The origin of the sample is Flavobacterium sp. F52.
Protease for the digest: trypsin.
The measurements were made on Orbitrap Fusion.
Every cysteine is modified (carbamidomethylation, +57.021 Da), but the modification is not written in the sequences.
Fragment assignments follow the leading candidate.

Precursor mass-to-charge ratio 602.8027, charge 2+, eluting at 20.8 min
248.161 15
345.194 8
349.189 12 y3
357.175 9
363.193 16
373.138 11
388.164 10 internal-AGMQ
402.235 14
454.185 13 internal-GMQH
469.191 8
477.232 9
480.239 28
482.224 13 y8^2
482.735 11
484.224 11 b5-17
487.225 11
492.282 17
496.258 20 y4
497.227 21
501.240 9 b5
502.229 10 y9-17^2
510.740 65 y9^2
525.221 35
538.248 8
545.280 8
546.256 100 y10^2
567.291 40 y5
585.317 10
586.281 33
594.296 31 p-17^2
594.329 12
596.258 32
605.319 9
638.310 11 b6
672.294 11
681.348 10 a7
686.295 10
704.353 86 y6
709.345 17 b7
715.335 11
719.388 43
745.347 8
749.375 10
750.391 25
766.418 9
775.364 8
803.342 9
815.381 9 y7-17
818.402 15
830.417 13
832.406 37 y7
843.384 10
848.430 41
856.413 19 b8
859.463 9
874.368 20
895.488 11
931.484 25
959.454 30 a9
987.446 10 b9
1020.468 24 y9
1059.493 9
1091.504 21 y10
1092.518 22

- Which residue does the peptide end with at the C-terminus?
  Lysine (K).

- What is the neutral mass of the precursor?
  1203.591 Da [(m/z − 1.00728) × 2].

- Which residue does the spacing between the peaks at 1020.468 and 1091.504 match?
  For a gap of 71.036, the match is alanine (A), with residue mass 71.037.

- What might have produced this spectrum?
  IAGMQHAFMAK
Chance of being right: 0.99